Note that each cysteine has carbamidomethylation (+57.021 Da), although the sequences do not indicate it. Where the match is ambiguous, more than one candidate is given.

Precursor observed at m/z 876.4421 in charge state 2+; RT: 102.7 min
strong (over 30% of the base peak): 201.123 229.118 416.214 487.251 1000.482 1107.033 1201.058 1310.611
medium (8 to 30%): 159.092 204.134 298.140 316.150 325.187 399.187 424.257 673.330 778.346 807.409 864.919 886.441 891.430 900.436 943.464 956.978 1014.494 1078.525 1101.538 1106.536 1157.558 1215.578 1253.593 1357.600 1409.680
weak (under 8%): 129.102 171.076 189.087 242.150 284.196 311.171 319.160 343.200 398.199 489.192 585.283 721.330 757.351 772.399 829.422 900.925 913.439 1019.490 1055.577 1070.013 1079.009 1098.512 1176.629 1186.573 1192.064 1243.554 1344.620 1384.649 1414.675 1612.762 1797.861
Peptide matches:
* AGLTVGFSQIGSESGWR, probability 99%
Intensity explained: 16%
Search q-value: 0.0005
Peptide ends: one end was not made by the enzyme
Matched peaks: 721.330 -> y(6); 778.346 -> y(7); 891.430 -> y(8); 1019.490 -> y(9); 1253.593 -> y(11); 1310.611 -> y(12); 1409.680 -> y(13); 242.150 -> b(3); 343.200 -> b(4); 325.187 -> b(4)-H2O; 424.257 -> b(5)-H2O; 159.092 -> imm. W

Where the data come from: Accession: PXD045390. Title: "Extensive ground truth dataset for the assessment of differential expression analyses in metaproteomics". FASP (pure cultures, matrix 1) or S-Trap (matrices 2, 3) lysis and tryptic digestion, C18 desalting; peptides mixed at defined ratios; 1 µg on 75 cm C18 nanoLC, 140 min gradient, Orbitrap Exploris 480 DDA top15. Digestion enzyme: trypsin. The mass spectrometer used was Orbitrap Exploris 480, with HCD as the fragmentation method.